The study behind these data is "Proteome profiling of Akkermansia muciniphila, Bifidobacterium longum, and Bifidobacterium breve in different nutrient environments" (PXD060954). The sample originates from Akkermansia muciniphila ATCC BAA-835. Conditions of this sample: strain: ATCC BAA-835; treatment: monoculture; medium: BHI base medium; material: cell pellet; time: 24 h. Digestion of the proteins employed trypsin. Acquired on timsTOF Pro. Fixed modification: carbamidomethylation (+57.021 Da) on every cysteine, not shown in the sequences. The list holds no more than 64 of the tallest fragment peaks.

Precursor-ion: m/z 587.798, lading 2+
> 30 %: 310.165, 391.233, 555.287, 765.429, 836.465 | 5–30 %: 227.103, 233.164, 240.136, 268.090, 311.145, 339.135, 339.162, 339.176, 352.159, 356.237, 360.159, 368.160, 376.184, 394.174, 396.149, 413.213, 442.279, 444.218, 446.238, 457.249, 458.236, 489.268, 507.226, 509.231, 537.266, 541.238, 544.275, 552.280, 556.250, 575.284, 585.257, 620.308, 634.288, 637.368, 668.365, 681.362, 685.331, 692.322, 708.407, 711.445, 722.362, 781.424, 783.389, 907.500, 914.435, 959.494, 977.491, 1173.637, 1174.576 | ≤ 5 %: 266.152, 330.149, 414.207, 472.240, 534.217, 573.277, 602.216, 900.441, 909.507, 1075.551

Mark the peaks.
y4 458.236, y5 +P 555.287, y6 +I 668.365, y7 +D 783.389, y8 +M 914.435, b4 507.226, b5 +I 620.308, a2 233.164, internal-LMD 360.159

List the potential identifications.
FLMDIPPADR (prob. 0.99)

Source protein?
Tetratricopeptide TPR_2 repeat protein (Amuc_0025, B2UL83), residues 484 to 493.